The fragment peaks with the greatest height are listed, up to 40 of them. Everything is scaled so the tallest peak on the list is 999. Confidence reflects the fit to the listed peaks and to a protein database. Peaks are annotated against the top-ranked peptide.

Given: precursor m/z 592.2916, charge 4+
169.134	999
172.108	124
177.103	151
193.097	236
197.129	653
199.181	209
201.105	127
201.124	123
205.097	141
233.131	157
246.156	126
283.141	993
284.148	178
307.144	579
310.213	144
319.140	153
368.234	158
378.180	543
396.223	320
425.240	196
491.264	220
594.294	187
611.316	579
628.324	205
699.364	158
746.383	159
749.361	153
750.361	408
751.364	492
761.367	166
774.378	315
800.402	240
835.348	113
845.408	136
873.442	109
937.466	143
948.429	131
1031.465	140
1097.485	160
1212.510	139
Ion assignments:
mz,ion
307.144,y2+
378.180,y3+
491.264,y4+
628.324,y5+
699.364,y6+
800.402,y7+
937.466,y8+
1097.485,y9+
1212.510,y10+
761.367,y13++
283.141,b3+
396.223,b4+
611.316,b7+
774.378,b8+
845.408,b9+
594.294,b7-NH3+
746.383,a8+
169.134,int PV-CO
197.129,int PV
201.124,int IS
310.213,int PVL
425.240,int PVLD
Candidate peptides: {"PGQISAGYAPVLDC[+57.0215]HTAHIAC[+57.0215]K": "almost certain, 99%"}
Modified residues: carbamidomethylation on C14 and carbamidomethylation on C21 | Calculated monoisotopic mass: 2365.1307 Da | Intensity explained: 69% | From protein: Elongation factor 1-alpha 1 (EEF1A1, P68104) | Protein positions: 350-371 | Species: Homo sapiens | Residues the ladder does not order: P1-Q3, S5-G7, P10-L12, C21-K22

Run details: Sample source (organism): Homo sapiens. Sample details: material: cell line; strain: HEYA8. For these spectra the fragmentation method was HCD.